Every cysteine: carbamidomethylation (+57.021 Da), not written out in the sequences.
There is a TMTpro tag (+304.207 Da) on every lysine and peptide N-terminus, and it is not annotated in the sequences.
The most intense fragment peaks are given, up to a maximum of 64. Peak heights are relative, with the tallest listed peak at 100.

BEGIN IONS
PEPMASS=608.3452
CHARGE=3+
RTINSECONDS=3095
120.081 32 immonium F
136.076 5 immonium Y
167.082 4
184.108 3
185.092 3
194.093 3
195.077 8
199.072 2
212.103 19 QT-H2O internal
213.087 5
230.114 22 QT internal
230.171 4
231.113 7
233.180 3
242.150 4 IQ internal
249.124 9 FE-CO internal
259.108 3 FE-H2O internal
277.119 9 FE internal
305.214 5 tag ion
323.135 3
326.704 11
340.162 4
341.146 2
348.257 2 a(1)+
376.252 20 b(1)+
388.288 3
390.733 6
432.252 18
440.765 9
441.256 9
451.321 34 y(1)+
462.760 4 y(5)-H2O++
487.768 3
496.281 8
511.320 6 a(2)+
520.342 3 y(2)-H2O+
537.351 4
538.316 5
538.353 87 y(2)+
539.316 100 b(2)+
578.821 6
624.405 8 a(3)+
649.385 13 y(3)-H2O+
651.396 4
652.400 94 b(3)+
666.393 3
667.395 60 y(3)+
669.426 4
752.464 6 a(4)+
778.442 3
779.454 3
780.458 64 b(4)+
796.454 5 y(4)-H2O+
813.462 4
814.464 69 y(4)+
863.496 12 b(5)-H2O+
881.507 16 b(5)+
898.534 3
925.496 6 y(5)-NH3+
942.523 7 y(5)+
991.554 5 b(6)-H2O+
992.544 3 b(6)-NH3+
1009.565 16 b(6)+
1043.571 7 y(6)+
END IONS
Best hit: AYIQTQFESK
How sure: almost certain
Competing matches: none
Mass error: +0.9 ppm
Share of listed intensity explained: 83%
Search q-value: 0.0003
From protein: Guanine nucleotide-binding protein G(o) subunit alpha (Gnao1, P18872)
Position in protein: 302-311
Protein's organism: Mus musculus
Order taken from the database: none

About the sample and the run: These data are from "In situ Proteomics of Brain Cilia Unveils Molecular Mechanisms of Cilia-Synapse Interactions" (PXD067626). Species of origin: Mus musculus. Sample conditions: extract: streptavidin-enriched biotinylated proteins; fraction: fraction 7. Digestion: trypsin. Fragmentation was done with HCD.